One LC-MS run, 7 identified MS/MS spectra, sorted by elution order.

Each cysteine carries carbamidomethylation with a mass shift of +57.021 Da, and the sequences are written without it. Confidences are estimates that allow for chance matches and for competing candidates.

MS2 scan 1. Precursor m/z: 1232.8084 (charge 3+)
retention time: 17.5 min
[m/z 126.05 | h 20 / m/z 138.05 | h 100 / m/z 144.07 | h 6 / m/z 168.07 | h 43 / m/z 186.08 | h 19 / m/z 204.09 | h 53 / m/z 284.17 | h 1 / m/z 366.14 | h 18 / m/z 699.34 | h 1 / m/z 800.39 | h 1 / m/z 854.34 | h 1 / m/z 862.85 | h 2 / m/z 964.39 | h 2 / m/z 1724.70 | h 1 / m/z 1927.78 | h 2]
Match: TNSCCSTNTSQEAHK carrying about 1972 Da of N-glycan of unsettled composition
Chance of being right: 0.90
Peak assignments:
[m/z 126.05 | h 20 | annotation unknown / m/z 138.05 | h 100 | annotation HexNAc fragment oxonium / m/z 144.07 | h 6 | annotation HexNAc fragment oxonium / m/z 168.07 | h 43 | annotation HexNAc-2H2O oxonium / m/z 186.08 | h 19 | annotation HexNAc-H2O oxonium / m/z 204.09 | h 53 | annotation HexNAc oxonium / m/z 284.17 | h 1 | annotation y2 / m/z 366.14 | h 18 | annotation HexHexNAc oxonium / m/z 699.34 | h 1 | annotation y6 / m/z 800.39 | h 1 | annotation y7 / m/z 854.34 | h 1 | annotation unknown / m/z 862.85 | h 2 | annotation Y0 2+ / m/z 964.39 | h 2 | annotation Y1 2+ / m/z 1724.70 | h 1 | annotation Y0 / m/z 1927.78 | h 2 | annotation Y1]

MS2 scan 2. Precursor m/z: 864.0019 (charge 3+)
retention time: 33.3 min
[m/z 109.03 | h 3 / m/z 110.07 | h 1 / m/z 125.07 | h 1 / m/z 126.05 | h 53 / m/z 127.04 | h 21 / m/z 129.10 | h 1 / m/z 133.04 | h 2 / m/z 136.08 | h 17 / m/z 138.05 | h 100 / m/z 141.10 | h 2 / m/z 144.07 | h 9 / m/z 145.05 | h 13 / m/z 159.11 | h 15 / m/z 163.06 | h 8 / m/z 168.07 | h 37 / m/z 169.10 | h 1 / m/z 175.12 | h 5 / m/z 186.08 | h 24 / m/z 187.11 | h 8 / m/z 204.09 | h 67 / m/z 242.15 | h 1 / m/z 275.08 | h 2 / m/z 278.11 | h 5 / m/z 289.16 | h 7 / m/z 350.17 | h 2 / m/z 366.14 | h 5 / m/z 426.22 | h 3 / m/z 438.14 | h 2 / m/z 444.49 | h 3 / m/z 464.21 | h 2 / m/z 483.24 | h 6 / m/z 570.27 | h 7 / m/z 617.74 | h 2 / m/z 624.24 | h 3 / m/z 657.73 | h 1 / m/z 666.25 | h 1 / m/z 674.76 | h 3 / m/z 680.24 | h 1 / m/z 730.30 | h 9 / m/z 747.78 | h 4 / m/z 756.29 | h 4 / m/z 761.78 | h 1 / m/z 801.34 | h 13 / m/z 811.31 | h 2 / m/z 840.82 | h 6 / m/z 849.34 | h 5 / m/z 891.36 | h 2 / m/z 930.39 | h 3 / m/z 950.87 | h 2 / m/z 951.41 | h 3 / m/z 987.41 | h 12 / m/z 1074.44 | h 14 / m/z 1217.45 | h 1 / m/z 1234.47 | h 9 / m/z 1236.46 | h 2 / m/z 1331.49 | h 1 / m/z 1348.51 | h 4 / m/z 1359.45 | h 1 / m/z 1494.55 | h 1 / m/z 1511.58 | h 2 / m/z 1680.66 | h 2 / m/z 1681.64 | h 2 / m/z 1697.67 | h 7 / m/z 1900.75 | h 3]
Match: SVYN(HexNAc2Hex3)CSGEACSGHNR
Chance of being right: 0.90
Mods: an N-glycan of composition HexNAc2Hex3 on N4; Mass error: -0.6 ppm; Bond coverage: 13 of 14
Peak assignments:
[m/z 109.03 | h 3 | annotation unknown / m/z 110.07 | h 1 | annotation immonium H / m/z 125.07 | h 1 | annotation unknown / m/z 126.05 | h 53 | annotation unknown / m/z 127.04 | h 21 | annotation unknown / m/z 129.10 | h 1 | annotation unknown / m/z 133.04 | h 2 | annotation immonium C(cam) / m/z 136.08 | h 17 | annotation immonium Y / m/z 138.05 | h 100 | annotation HexNAc fragment oxonium / m/z 141.10 | h 2 | annotation unknown / m/z 144.07 | h 9 | annotation HexNAc fragment oxonium / m/z 145.05 | h 13 | annotation unknown / m/z 159.11 | h 15 | annotation a2 / m/z 163.06 | h 8 | annotation unknown / m/z 168.07 | h 37 | annotation HexNAc-2H2O oxonium / m/z 169.10 | h 1 | annotation b2-H2O / m/z 175.12 | h 5 | annotation y1 / m/z 186.08 | h 24 | annotation HexNAc-H2O oxonium / m/z 187.11 | h 8 | annotation b2 / m/z 204.09 | h 67 | annotation HexNAc oxonium / m/z 242.15 | h 1 | annotation unknown / m/z 275.08 | h 2 | annotation NC internal / m/z 278.11 | h 5 | annotation YN internal / m/z 289.16 | h 7 | annotation y2 / m/z 350.17 | h 2 | annotation b3 / m/z 366.14 | h 5 | annotation HexHexNAc oxonium / m/z 426.22 | h 3 | annotation y3 / m/z 438.14 | h 2 | annotation YNC internal / m/z 444.49 | h 3 | annotation unknown / m/z 464.21 | h 2 | annotation b4 / m/z 483.24 | h 6 | annotation y4 / m/z 570.27 | h 7 | annotation y5 / m/z 617.74 | h 2 | annotation y11 2+ / m/z 624.24 | h 3 | annotation b5 / m/z 657.73 | h 1 | annotation unknown / m/z 666.25 | h 1 | annotation y12-NH3 2+ / m/z 674.76 | h 3 | annotation y12 2+ / m/z 680.24 | h 1 | annotation unknown / m/z 730.30 | h 9 | annotation y6 / m/z 747.78 | h 4 | annotation y13-NH3 2+ / m/z 756.29 | h 4 | annotation y13 2+ / m/z 761.78 | h 1 | annotation unknown / m/z 801.34 | h 13 | annotation y7 / m/z 811.31 | h 2 | annotation unknown / m/z 840.82 | h 6 | annotation unknown / m/z 849.34 | h 5 | annotation Y0 2+ / m/z 891.36 | h 2 | annotation unknown / m/z 930.39 | h 3 | annotation y8 / m/z 950.87 | h 2 | annotation Y1 2+ / m/z 951.41 | h 3 | annotation unknown / m/z 987.41 | h 12 | annotation y9 / m/z 1074.44 | h 14 | annotation y10 / m/z 1217.45 | h 1 | annotation y11-NH3 / m/z 1234.47 | h 9 | annotation y11 / m/z 1236.46 | h 2 | annotation unknown / m/z 1331.49 | h 1 | annotation y12-NH3 / m/z 1348.51 | h 4 | annotation y12 / m/z 1359.45 | h 1 | annotation unknown / m/z 1494.55 | h 1 | annotation y13-NH3 / m/z 1511.58 | h 2 | annotation y13 / m/z 1680.66 | h 2 | annotation unknown / m/z 1681.64 | h 2 | annotation unknown / m/z 1697.67 | h 7 | annotation Y0 / m/z 1900.75 | h 3 | annotation Y1]

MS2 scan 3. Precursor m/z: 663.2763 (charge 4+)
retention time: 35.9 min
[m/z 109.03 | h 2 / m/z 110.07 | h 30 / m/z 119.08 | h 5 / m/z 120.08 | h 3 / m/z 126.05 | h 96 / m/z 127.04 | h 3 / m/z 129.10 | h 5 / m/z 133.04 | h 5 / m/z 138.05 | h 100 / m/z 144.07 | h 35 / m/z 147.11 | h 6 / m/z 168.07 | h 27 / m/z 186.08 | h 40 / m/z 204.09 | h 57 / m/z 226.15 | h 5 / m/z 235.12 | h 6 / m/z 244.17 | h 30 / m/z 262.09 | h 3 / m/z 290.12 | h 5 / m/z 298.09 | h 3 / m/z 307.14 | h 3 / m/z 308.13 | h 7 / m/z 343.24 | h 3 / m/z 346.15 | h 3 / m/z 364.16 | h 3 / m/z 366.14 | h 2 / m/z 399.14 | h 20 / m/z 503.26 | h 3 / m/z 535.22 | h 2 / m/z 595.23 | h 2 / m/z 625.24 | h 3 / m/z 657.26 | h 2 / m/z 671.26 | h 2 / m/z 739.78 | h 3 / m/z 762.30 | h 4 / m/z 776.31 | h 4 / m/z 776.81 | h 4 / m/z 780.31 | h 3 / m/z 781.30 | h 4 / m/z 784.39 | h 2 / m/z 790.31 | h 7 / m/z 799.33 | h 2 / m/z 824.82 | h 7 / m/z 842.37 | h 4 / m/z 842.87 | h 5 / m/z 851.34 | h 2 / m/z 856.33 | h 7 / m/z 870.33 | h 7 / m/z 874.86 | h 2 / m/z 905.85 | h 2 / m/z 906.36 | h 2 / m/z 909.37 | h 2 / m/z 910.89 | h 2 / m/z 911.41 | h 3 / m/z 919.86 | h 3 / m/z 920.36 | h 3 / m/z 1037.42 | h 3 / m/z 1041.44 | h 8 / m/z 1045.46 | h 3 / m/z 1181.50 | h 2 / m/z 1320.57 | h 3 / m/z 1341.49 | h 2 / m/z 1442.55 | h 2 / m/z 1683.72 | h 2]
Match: TCHPEHFQCTSGHCVPK plus O-linked sugar of composition HexNAc2Hex1 (+568.212 Da), site not determined
Chance of being right: 0.90
Peak assignments:
[m/z 109.03 | h 2 | annotation unknown / m/z 110.07 | h 30 | annotation immonium H / m/z 119.08 | h 5 | annotation unknown / m/z 120.08 | h 3 | annotation immonium F / m/z 126.05 | h 96 | annotation unknown / m/z 127.04 | h 3 | annotation unknown / m/z 129.10 | h 5 | annotation y1-H2O / m/z 133.04 | h 5 | annotation immonium C(cam) / m/z 138.05 | h 100 | annotation HexNAc fragment oxonium / m/z 144.07 | h 35 | annotation HexNAc fragment oxonium / m/z 147.11 | h 6 | annotation y1 / m/z 168.07 | h 27 | annotation HexNAc-2H2O oxonium / m/z 186.08 | h 40 | annotation HexNAc-H2O oxonium / m/z 204.09 | h 57 | annotation HexNAc oxonium / m/z 226.15 | h 5 | annotation y2-H2O / m/z 235.12 | h 6 | annotation HP internal / m/z 244.17 | h 30 | annotation y2 / m/z 262.09 | h 3 | annotation b2 / m/z 290.12 | h 5 | annotation unknown / m/z 298.09 | h 3 | annotation CH internal / m/z 307.14 | h 3 | annotation unknown / m/z 308.13 | h 7 | annotation unknown / m/z 343.24 | h 3 | annotation y3 / m/z 346.15 | h 3 | annotation HPE-H2O internal / m/z 364.16 | h 3 | annotation HPE internal / m/z 366.14 | h 2 | annotation HexHexNAc oxonium / m/z 399.14 | h 20 | annotation b3 / m/z 503.26 | h 3 | annotation y4 / m/z 535.22 | h 2 | annotation unknown / m/z 595.23 | h 2 | annotation unknown / m/z 625.24 | h 3 | annotation b5 / m/z 657.26 | h 2 | annotation unknown / m/z 671.26 | h 2 | annotation unknown / m/z 739.78 | h 3 | annotation unknown / m/z 762.30 | h 4 | annotation b6 / m/z 776.31 | h 4 | annotation unknown / m/z 776.81 | h 4 | annotation unknown / m/z 780.31 | h 3 | annotation unknown / m/z 781.30 | h 4 | annotation b13-H2O 2+ / m/z 784.39 | h 2 | annotation y7 / m/z 790.31 | h 7 | annotation b13 2+ / m/z 799.33 | h 2 | annotation unknown / m/z 824.82 | h 7 | annotation unknown / m/z 842.37 | h 4 | annotation y14 2+ / m/z 842.87 | h 5 | annotation y14 2+ isotope / m/z 851.34 | h 2 | annotation unknown / m/z 856.33 | h 7 | annotation unknown / m/z 870.33 | h 7 | annotation b14 2+ / m/z 874.86 | h 2 | annotation unknown / m/z 905.85 | h 2 | annotation unknown / m/z 906.36 | h 2 | annotation unknown / m/z 909.37 | h 2 | annotation b7 / m/z 910.89 | h 2 | annotation y15 2+ / m/z 911.41 | h 3 | annotation unknown / m/z 919.86 | h 3 | annotation b15 2+ / m/z 920.36 | h 3 | annotation b15 2+ isotope / m/z 1037.42 | h 3 | annotation b8 / m/z 1041.44 | h 8 | annotation Y0 2+ / m/z 1045.46 | h 3 | annotation y9 / m/z 1181.50 | h 2 | annotation unknown / m/z 1320.57 | h 3 | annotation y11 / m/z 1341.49 | h 2 | annotation unknown / m/z 1442.55 | h 2 | annotation b12 / m/z 1683.72 | h 2 | annotation y14]

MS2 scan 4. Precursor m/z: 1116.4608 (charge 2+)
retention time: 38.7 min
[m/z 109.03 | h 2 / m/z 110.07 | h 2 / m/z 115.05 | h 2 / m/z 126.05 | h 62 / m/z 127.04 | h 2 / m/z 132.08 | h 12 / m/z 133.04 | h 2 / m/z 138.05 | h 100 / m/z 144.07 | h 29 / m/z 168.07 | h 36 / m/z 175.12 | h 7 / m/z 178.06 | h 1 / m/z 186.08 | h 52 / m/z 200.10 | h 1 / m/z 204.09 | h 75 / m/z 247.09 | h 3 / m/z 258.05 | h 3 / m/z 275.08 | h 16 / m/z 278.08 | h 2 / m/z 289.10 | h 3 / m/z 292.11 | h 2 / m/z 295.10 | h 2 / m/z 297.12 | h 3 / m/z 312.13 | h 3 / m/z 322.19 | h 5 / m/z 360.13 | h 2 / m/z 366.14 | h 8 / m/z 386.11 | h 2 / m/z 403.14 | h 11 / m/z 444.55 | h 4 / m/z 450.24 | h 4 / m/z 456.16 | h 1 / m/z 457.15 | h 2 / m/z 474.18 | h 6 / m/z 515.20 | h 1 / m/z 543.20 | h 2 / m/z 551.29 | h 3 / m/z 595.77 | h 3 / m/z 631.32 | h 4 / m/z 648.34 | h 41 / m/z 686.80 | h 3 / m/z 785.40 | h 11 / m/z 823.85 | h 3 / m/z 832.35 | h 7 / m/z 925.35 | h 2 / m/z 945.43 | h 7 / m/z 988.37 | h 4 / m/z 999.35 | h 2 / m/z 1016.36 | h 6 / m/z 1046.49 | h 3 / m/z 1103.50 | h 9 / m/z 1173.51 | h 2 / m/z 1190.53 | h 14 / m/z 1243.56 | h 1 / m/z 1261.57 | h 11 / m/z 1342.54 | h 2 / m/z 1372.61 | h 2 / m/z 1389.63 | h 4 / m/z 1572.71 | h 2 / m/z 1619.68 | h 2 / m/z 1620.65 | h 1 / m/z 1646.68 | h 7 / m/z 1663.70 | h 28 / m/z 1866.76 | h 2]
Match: NCQASGTCHPTQFR plus O-linked sugar of composition HexNAc2Hex1 (+568.212 Da), site not determined
Chance of being right: 0.90
Peak assignments:
[m/z 109.03 | h 2 | annotation unknown / m/z 110.07 | h 2 | annotation immonium H / m/z 115.05 | h 2 | annotation unknown / m/z 126.05 | h 62 | annotation unknown / m/z 127.04 | h 2 | annotation unknown / m/z 132.08 | h 12 | annotation unknown / m/z 133.04 | h 2 | annotation immonium C(cam) / m/z 138.05 | h 100 | annotation HexNAc fragment oxonium / m/z 144.07 | h 29 | annotation HexNAc fragment oxonium / m/z 168.07 | h 36 | annotation HexNAc-2H2O oxonium / m/z 175.12 | h 7 | annotation y1 / m/z 178.06 | h 1 | annotation unknown / m/z 186.08 | h 52 | annotation HexNAc-H2O oxonium / m/z 200.10 | h 1 | annotation QA internal / m/z 204.09 | h 75 | annotation HexNAc oxonium / m/z 247.09 | h 3 | annotation a2 / m/z 258.05 | h 3 | annotation b2-NH3 / m/z 275.08 | h 16 | annotation b2 / m/z 278.08 | h 2 | annotation unknown / m/z 289.10 | h 3 | annotation CQ internal / m/z 292.11 | h 2 | annotation unknown / m/z 295.10 | h 2 | annotation unknown / m/z 297.12 | h 3 | annotation unknown / m/z 312.13 | h 3 | annotation unknown / m/z 322.19 | h 5 | annotation y2 / m/z 360.13 | h 2 | annotation CQA internal / m/z 366.14 | h 8 | annotation HexHexNAc oxonium / m/z 386.11 | h 2 | annotation b3-NH3 / m/z 403.14 | h 11 | annotation b3 / m/z 444.55 | h 4 | annotation unknown / m/z 450.24 | h 4 | annotation y3 / m/z 456.16 | h 1 | annotation b4-H2O / m/z 457.15 | h 2 | annotation b4-NH3 / m/z 474.18 | h 6 | annotation b4 / m/z 515.20 | h 1 | annotation unknown / m/z 543.20 | h 2 | annotation b5-H2O / m/z 551.29 | h 3 | annotation y4 / m/z 595.77 | h 3 | annotation y10 2+ / m/z 631.32 | h 4 | annotation y5-NH3 / m/z 648.34 | h 41 | annotation y5 / m/z 686.80 | h 3 | annotation y12-NH3 2+ / m/z 785.40 | h 11 | annotation y6 / m/z 823.85 | h 3 | annotation unknown / m/z 832.35 | h 7 | annotation Y0 2+ / m/z 925.35 | h 2 | annotation unknown / m/z 945.43 | h 7 | annotation y7 / m/z 988.37 | h 4 | annotation a9 / m/z 999.35 | h 2 | annotation b9-NH3 / m/z 1016.36 | h 6 | annotation b9 / m/z 1046.49 | h 3 | annotation y8 / m/z 1103.50 | h 9 | annotation y9 / m/z 1173.51 | h 2 | annotation y10-NH3 / m/z 1190.53 | h 14 | annotation y10 / m/z 1243.56 | h 1 | annotation y11-H2O / m/z 1261.57 | h 11 | annotation y11 / m/z 1342.54 | h 2 | annotation b12 / m/z 1372.61 | h 2 | annotation y12-NH3 / m/z 1389.63 | h 4 | annotation y12 / m/z 1572.71 | h 2 | annotation unknown / m/z 1619.68 | h 2 | annotation unknown / m/z 1620.65 | h 1 | annotation unknown / m/z 1646.68 | h 7 | annotation unknown / m/z 1663.70 | h 28 | annotation Y0 / m/z 1866.76 | h 2 | annotation unknown]

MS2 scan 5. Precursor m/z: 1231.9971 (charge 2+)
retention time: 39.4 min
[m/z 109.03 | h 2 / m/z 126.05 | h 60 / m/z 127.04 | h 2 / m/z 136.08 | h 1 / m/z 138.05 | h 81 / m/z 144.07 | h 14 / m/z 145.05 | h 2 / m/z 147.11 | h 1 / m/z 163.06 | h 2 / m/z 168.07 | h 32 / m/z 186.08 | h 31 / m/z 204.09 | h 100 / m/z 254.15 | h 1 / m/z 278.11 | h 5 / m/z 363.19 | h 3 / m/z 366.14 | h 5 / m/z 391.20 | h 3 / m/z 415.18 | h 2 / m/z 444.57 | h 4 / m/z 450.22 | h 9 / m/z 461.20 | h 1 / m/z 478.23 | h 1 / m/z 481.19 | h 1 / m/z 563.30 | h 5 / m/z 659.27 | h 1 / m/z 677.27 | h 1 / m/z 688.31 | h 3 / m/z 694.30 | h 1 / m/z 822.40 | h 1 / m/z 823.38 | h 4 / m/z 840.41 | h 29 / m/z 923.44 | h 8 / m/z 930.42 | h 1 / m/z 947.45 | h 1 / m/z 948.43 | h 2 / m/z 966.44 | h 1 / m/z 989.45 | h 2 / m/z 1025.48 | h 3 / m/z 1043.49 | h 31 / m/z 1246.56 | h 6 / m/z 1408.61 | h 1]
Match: YN(HexNAc4Hex5)ISSEK
Chance of being right: 0.90
Mods: an N-glycan of composition HexNAc4Hex5 on N2; Mass error: -1.8 ppm; Bond coverage: 4 of 6
Peak assignments:
[m/z 109.03 | h 2 | annotation unknown / m/z 126.05 | h 60 | annotation unknown / m/z 127.04 | h 2 | annotation unknown / m/z 136.08 | h 1 | annotation immonium Y / m/z 138.05 | h 81 | annotation HexNAc fragment oxonium / m/z 144.07 | h 14 | annotation HexNAc fragment oxonium / m/z 145.05 | h 2 | annotation unknown / m/z 147.11 | h 1 | annotation y1 / m/z 163.06 | h 2 | annotation unknown / m/z 168.07 | h 32 | annotation HexNAc-2H2O oxonium / m/z 186.08 | h 31 | annotation HexNAc-H2O oxonium / m/z 204.09 | h 100 | annotation HexNAc oxonium / m/z 254.15 | h 1 | annotation unknown / m/z 278.11 | h 5 | annotation b2 / m/z 363.19 | h 3 | annotation y3 / m/z 366.14 | h 5 | annotation HexHexNAc oxonium / m/z 391.20 | h 3 | annotation b3 / m/z 415.18 | h 2 | annotation unknown / m/z 444.57 | h 4 | annotation unknown / m/z 450.22 | h 9 | annotation y4 / m/z 461.20 | h 1 | annotation b4-NH3 / m/z 478.23 | h 1 | annotation b4 / m/z 481.19 | h 1 | annotation unknown / m/z 563.30 | h 5 | annotation y5 / m/z 659.27 | h 1 | annotation unknown / m/z 677.27 | h 1 | annotation b6-NH3 / m/z 688.31 | h 3 | annotation unknown / m/z 694.30 | h 1 | annotation b6 / m/z 822.40 | h 1 | annotation unknown / m/z 823.38 | h 4 | annotation unknown / m/z 840.41 | h 29 | annotation Y0 / m/z 923.44 | h 8 | annotation unknown / m/z 930.42 | h 1 | annotation unknown / m/z 947.45 | h 1 | annotation unknown / m/z 948.43 | h 2 | annotation unknown / m/z 966.44 | h 1 | annotation unknown / m/z 989.45 | h 2 | annotation unknown / m/z 1025.48 | h 3 | annotation unknown / m/z 1043.49 | h 31 | annotation Y1 / m/z 1246.56 | h 6 | annotation Y2 / m/z 1408.61 | h 1 | annotation Y3]

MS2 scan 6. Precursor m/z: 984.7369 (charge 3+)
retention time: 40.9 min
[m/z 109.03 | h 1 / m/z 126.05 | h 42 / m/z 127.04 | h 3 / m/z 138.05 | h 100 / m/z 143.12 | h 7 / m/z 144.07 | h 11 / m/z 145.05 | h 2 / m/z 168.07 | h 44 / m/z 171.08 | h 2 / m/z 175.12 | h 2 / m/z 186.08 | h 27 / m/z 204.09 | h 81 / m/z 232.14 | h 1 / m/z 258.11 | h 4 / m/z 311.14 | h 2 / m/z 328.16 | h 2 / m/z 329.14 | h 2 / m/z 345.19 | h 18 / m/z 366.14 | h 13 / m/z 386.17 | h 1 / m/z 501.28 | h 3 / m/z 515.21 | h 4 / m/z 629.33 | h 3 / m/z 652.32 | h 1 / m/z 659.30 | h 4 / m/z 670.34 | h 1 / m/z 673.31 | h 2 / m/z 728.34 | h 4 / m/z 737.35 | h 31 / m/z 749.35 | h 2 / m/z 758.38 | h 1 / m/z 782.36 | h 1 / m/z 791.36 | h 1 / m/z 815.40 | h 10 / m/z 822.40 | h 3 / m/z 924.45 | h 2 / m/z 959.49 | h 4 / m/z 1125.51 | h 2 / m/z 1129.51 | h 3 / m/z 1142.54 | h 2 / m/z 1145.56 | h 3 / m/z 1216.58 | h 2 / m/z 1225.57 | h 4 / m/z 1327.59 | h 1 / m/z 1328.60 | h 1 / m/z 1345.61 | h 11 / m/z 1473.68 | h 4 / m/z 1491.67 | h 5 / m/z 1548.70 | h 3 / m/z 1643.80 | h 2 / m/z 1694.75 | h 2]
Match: EGN(HexNAc5Hex4Fuc1)ATGHLMGR
Chance of being right: 0.90
Mods: an N-glycan of composition HexNAc5Hex4Fuc1 on N3; Mass error: -2.4 ppm; Bond coverage: 3 of 10
Peak assignments:
[m/z 109.03 | h 1 | annotation unknown / m/z 126.05 | h 42 | annotation unknown / m/z 127.04 | h 3 | annotation unknown / m/z 138.05 | h 100 | annotation HexNAc fragment oxonium / m/z 143.12 | h 7 | annotation unknown / m/z 144.07 | h 11 | annotation HexNAc fragment oxonium / m/z 145.05 | h 2 | annotation unknown / m/z 168.07 | h 44 | annotation HexNAc-2H2O oxonium / m/z 171.08 | h 2 | annotation unknown / m/z 175.12 | h 2 | annotation y1 / m/z 186.08 | h 27 | annotation HexNAc-H2O oxonium / m/z 204.09 | h 81 | annotation HexNAc oxonium / m/z 232.14 | h 1 | annotation y2 / m/z 258.11 | h 4 | annotation unknown / m/z 311.14 | h 2 | annotation unknown / m/z 328.16 | h 2 | annotation unknown / m/z 329.14 | h 2 | annotation unknown / m/z 345.19 | h 18 | annotation unknown / m/z 366.14 | h 13 | annotation HexHexNAc oxonium / m/z 386.17 | h 1 | annotation unknown / m/z 501.28 | h 3 | annotation unknown / m/z 515.21 | h 4 | annotation unknown / m/z 629.33 | h 3 | annotation unknown / m/z 652.32 | h 1 | annotation unknown / m/z 659.30 | h 4 | annotation unknown / m/z 670.34 | h 1 | annotation y6 / m/z 673.31 | h 2 | annotation Y1 2+ / m/z 728.34 | h 4 | annotation unknown / m/z 737.35 | h 31 | annotation unknown / m/z 749.35 | h 2 | annotation unknown / m/z 758.38 | h 1 | annotation unknown / m/z 782.36 | h 1 | annotation unknown / m/z 791.36 | h 1 | annotation unknown / m/z 815.40 | h 10 | annotation unknown / m/z 822.40 | h 3 | annotation unknown / m/z 924.45 | h 2 | annotation unknown / m/z 959.49 | h 4 | annotation unknown / m/z 1125.51 | h 2 | annotation unknown / m/z 1129.51 | h 3 | annotation unknown / m/z 1142.54 | h 2 | annotation Y0 / m/z 1145.56 | h 3 | annotation unknown / m/z 1216.58 | h 2 | annotation unknown / m/z 1225.57 | h 4 | annotation unknown / m/z 1327.59 | h 1 | annotation unknown / m/z 1328.60 | h 1 | annotation unknown / m/z 1345.61 | h 11 | annotation Y1 / m/z 1473.68 | h 4 | annotation unknown / m/z 1491.67 | h 5 | annotation Y1+Fuc / m/z 1548.70 | h 3 | annotation Y2 / m/z 1643.80 | h 2 | annotation unknown / m/z 1694.75 | h 2 | annotation Y2+Fuc]

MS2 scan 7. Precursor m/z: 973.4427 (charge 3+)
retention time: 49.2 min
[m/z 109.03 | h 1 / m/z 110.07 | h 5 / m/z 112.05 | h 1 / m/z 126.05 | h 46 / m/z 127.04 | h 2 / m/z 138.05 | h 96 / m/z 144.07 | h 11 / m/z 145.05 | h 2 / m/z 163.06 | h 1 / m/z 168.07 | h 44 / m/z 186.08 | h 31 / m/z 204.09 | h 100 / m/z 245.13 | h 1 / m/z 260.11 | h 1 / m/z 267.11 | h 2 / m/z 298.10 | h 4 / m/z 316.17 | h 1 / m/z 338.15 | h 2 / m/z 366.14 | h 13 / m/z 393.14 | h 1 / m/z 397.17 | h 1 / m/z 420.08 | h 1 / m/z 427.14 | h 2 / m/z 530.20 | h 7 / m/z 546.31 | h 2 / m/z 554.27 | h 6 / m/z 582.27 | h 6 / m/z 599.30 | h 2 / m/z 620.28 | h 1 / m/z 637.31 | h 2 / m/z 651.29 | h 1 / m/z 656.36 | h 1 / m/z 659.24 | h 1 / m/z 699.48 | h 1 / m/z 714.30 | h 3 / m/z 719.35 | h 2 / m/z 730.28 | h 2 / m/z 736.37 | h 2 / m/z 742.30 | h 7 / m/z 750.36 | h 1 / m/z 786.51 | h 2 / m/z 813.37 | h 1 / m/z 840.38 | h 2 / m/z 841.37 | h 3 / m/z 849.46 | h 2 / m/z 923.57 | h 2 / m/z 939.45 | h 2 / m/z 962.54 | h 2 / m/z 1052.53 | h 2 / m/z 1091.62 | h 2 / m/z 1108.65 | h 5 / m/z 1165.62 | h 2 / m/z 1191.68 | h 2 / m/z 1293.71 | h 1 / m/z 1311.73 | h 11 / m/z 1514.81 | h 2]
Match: ANHSGAVVLLK, glycosylated (about 1810 Da of glycan, composition uncertain)
Chance of being right: 0.90
Peak assignments:
[m/z 109.03 | h 1 | annotation unknown / m/z 110.07 | h 5 | annotation immonium H / m/z 112.05 | h 1 | annotation unknown / m/z 126.05 | h 46 | annotation unknown / m/z 127.04 | h 2 | annotation unknown / m/z 138.05 | h 96 | annotation HexNAc fragment oxonium / m/z 144.07 | h 11 | annotation HexNAc fragment oxonium / m/z 145.05 | h 2 | annotation unknown / m/z 163.06 | h 1 | annotation unknown / m/z 168.07 | h 44 | annotation HexNAc-2H2O oxonium / m/z 186.08 | h 31 | annotation HexNAc-H2O oxonium / m/z 204.09 | h 100 | annotation HexNAc oxonium / m/z 245.13 | h 1 | annotation unknown / m/z 260.11 | h 1 | annotation unknown / m/z 267.11 | h 2 | annotation unknown / m/z 298.10 | h 4 | annotation unknown / m/z 316.17 | h 1 | annotation unknown / m/z 338.15 | h 2 | annotation unknown / m/z 366.14 | h 13 | annotation HexHexNAc oxonium / m/z 393.14 | h 1 | annotation unknown / m/z 397.17 | h 1 | annotation unknown / m/z 420.08 | h 1 | annotation unknown / m/z 427.14 | h 2 | annotation unknown / m/z 530.20 | h 7 | annotation unknown / m/z 546.31 | h 2 | annotation unknown / m/z 554.27 | h 6 | annotation unknown / m/z 582.27 | h 6 | annotation unknown / m/z 599.30 | h 2 | annotation unknown / m/z 620.28 | h 1 | annotation b7-NH3 / m/z 637.31 | h 2 | annotation b7 / m/z 651.29 | h 1 | annotation unknown / m/z 656.36 | h 1 | annotation Y1 2+ / m/z 659.24 | h 1 | annotation unknown / m/z 699.48 | h 1 | annotation y7 / m/z 714.30 | h 3 | annotation unknown / m/z 719.35 | h 2 | annotation b8-NH3 / m/z 730.28 | h 2 | annotation unknown / m/z 736.37 | h 2 | annotation b8 / m/z 742.30 | h 7 | annotation unknown / m/z 750.36 | h 1 | annotation unknown / m/z 786.51 | h 2 | annotation y8 / m/z 813.37 | h 1 | annotation unknown / m/z 840.38 | h 2 | annotation unknown / m/z 841.37 | h 3 | annotation unknown / m/z 849.46 | h 2 | annotation b9 / m/z 923.57 | h 2 | annotation y9 / m/z 939.45 | h 2 | annotation unknown / m/z 962.54 | h 2 | annotation b10 / m/z 1052.53 | h 2 | annotation unknown / m/z 1091.62 | h 2 | annotation unknown / m/z 1108.65 | h 5 | annotation Y0 / m/z 1165.62 | h 2 | annotation unknown / m/z 1191.68 | h 2 | annotation unknown / m/z 1293.71 | h 1 | annotation unknown / m/z 1311.73 | h 11 | annotation Y1 / m/z 1514.81 | h 2 | annotation Y2]

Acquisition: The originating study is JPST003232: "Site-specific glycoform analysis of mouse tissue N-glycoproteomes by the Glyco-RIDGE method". Taxon: Mus musculus. Recorded for this sample: material: kidney. Protease used: trypsin. Source instrument: LTQ Orbitrap Velos.